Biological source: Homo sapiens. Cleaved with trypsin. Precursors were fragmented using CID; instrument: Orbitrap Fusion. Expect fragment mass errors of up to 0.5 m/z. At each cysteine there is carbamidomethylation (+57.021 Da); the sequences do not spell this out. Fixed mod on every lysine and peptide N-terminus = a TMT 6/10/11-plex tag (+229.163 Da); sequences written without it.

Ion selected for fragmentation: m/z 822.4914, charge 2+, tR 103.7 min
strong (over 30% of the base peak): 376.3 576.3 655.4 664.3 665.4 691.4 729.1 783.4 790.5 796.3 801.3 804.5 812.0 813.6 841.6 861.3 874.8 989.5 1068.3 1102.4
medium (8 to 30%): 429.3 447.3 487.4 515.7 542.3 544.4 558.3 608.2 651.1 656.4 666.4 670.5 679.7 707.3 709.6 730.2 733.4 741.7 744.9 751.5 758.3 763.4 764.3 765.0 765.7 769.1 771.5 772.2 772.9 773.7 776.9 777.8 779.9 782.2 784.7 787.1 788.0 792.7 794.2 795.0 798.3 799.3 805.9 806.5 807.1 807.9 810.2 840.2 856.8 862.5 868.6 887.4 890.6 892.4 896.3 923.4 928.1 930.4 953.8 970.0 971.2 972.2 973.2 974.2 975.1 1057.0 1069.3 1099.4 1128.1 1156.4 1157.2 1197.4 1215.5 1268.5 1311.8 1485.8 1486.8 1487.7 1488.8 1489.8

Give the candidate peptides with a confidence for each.
AQLLQGLDEAK
Confidence in the match: 0.99

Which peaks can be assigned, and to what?
376.3: y1
429.3: b2
447.3: y2
542.3: b3
558.3: y3-H2O
576.3: y3
655.4: b4
656.4: b4 isotope
691.4: y4
783.4: b5
804.5: y5
813.6: precursor-H2O++
861.3: y6
989.5: y7
1102.4: y8
1215.5: y9
1268.5: b10

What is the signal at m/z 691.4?
The ion y4 gives the peak at m/z 691.4; it corresponds to the last 4 residues (DEAK), charge 1+.

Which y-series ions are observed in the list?
y1, y2, y3, y4, y5, y6, y7, y8 and y9.

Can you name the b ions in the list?
b2, b3, b4, b5 and b10.